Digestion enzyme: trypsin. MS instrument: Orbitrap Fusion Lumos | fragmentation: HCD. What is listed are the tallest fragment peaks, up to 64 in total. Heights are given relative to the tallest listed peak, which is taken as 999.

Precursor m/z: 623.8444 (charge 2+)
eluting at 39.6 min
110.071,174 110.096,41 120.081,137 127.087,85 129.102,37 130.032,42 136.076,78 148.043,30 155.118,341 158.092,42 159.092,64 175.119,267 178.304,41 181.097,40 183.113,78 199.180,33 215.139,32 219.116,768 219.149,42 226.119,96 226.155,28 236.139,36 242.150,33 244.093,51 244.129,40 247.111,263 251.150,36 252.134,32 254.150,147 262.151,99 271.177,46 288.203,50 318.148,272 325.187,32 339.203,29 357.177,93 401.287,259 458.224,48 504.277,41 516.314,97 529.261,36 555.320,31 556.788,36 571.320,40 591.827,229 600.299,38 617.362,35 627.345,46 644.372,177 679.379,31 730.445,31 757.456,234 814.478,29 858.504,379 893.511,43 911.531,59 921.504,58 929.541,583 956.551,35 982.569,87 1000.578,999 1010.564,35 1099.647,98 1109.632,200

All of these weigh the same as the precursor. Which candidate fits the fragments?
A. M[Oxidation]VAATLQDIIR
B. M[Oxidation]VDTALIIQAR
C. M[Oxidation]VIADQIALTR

A = M[Oxidation]VAATLQDIIR.

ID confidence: 99%
Fragment assignments: y1-NH3 158.092, y1 175.119, b2-CH4SO 183.113, internal TL 215.139, a2 219.116, internal AAT-H2O 226.119, internal LQ 242.150, internal QD 244.093, internal AAT 244.129, b2 247.111, b3-CH4SO 254.150, y2-NH3 271.177, y2 288.203, b3 318.148, b4-CH4SO 325.187, internal LQD 357.177, y3 401.287, internal TLQD 458.224, y4 516.314, y5-NH3 627.345, y5 644.372, y6 757.456, y7 858.504, y8-H2O 911.531, y8 929.541, y9-H2O 982.569, y9 1000.578, y10 1099.647